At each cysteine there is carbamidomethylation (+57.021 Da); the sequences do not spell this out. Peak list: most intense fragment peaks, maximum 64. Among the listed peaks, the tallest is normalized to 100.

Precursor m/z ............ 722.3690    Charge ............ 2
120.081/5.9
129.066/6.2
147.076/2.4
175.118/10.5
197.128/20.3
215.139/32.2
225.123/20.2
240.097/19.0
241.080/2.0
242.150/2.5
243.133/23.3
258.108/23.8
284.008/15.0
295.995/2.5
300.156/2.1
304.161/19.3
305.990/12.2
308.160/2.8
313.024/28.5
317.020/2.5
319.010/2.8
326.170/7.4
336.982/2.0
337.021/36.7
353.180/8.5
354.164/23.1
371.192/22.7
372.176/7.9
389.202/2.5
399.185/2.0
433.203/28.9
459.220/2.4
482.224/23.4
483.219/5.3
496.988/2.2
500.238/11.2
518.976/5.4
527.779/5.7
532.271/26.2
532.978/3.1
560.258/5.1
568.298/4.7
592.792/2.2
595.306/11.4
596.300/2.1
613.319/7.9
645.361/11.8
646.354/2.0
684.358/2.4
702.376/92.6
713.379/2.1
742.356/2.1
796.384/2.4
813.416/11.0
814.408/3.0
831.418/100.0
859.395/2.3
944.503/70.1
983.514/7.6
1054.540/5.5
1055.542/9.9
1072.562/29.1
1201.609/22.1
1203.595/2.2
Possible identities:
#1 ELEQLQ[Deamidated]GLVEER | firm
PTMs: deamidation on Q6
Mass error: -1.3 ppm
Explained intensity: 76%
Bond coverage: 10 of 11
Species: Homo sapiens
Neutral mass: 1442.723 Da
Peak assignments:
y1	175.12
a2	215.14
b2-18	225.12
internal-EQ-18	240.10
internal-QL	242.15
b2	243.13
internal-EQ	258.11
internal-LQ[Deamidated]G	300.16
y2	304.16
internal-LEQ-18	353.18
b3-18	354.16
internal-LEQ	371.19
b3	372.18
y3	433.20
b4-18	482.22
b4	500.24
y9-18^2	527.78
y4	532.27
y10-17^2	592.79
b5-18	595.31
b5	613.32
y5	645.36
y6	702.38
b6	742.36
y7-18	813.42
y7	831.42
y8	944.50
y9-17	1055.54
y9	1072.56
y10	1201.61

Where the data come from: The analysed material came from Homo sapiens. Enzyme used for proteolysis: trypsin. Fragmentation = HCD.